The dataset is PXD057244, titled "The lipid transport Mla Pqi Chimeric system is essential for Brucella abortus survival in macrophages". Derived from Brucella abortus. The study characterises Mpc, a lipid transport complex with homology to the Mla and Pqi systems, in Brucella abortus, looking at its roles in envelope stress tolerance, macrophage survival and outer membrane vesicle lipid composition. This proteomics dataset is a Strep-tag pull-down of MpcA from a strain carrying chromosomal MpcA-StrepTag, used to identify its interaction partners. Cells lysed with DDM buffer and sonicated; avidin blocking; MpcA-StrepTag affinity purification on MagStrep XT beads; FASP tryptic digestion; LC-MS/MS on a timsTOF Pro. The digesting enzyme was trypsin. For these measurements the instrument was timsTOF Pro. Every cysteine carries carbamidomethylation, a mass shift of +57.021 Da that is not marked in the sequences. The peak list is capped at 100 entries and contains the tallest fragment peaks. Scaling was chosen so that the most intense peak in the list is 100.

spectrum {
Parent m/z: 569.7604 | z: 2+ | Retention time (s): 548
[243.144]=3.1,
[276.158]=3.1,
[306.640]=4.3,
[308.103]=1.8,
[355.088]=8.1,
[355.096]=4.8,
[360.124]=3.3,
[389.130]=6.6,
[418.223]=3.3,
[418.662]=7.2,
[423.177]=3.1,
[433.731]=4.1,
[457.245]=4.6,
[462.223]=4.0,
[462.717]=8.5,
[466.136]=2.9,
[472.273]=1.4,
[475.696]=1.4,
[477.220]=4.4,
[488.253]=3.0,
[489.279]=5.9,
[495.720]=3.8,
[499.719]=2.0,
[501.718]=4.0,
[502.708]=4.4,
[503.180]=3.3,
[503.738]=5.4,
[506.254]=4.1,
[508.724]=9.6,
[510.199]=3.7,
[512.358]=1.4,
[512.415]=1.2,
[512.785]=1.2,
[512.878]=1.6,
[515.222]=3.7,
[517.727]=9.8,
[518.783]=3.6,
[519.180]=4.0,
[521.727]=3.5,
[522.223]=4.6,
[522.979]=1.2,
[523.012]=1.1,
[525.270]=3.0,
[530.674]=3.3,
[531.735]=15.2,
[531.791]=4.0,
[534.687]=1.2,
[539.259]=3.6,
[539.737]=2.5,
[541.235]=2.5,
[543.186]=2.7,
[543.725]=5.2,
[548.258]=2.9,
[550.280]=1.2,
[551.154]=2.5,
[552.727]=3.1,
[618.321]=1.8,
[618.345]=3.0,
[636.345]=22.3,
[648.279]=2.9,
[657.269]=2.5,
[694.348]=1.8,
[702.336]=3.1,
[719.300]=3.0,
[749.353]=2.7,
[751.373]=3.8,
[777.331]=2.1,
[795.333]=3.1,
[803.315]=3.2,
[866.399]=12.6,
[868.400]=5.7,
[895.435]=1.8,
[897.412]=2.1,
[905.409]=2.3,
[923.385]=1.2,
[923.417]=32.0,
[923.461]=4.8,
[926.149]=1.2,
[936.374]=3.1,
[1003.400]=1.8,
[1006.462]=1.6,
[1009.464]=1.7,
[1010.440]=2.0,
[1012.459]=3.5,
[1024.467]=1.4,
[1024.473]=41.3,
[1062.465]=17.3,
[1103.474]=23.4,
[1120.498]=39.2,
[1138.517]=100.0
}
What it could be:
1) NTGDDFREGK - 0.99
Chemical formula: C46H71N15O19
Bonds covered: 6 of 9
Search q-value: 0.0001
Protein match: Octaprenyl diphosphate synthase (BruAb1_0424, Q57EW4)
Location: 240-249
Species: Brucella abortus
Neutral mass: 1137.506 Da
Order not fixed by the main ion series: R7-K10
Fragment ions: {"462.223": "y8²⁺", "489.279": "y4", "503.180": "b5", "503.738": "y9-H2O²⁺", "618.345": "y5-H2O", "636.345": "y5", "751.373": "y6", "866.399": "y7", "905.409": "y8-H2O", "923.417": "y8", "1006.462": "y9-H2O", "1024.467": "y9", "1138.517": "parent"}